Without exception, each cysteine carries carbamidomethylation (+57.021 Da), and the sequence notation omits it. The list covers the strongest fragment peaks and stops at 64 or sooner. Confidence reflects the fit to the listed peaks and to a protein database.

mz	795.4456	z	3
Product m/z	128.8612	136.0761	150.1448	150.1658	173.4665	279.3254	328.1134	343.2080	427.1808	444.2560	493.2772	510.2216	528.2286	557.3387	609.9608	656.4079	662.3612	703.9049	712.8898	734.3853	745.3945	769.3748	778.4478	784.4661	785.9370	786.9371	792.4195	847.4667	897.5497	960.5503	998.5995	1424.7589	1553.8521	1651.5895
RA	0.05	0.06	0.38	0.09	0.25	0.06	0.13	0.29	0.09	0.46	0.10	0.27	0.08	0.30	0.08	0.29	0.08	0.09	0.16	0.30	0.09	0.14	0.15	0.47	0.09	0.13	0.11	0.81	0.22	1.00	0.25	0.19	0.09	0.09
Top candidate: HLIESPGLIPDDVTIQVLTPAR (0.99)
Modified residues: none; Calculated mass: 2383.3111 Da; Error: +1.6 ppm; Share of listed intensity explained: 66%; Protein: 2-isopropylmalate synthase (leu3, B6K1B6); Residues: 100-121; Order taken from the database: H1-E4, S5-G7, P10-V13, P20-R22
Peak labels: 960.5503 = b9, 847.4667 = b8, 784.4661 = y7, 444.2560 = y4, 734.3853 = b7, 557.3387 = y5, 656.4079 = y6, 343.2080 = y3, 998.5995 = y9, 897.5497 = y8, 712.8898 = y13^2+, 328.1134 = int(PDD), 493.2772 = b4, 427.1808 = int(PDDV), 528.2286 = int(PDDVT)

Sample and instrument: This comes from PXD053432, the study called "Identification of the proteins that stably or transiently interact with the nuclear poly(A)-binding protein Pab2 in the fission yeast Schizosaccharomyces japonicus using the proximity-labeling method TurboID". Sampled organism(s): Schizosaccharomyces japonicus. Sample conditions: material: vegetative cells; genotype: parental strain (untagged); treatment: no bait (parental control); extract: streptavidin enrichment of biotinylated proteins. Protease used: trypsin. Instrument: Orbitrap Fusion; fragmentation: HCD.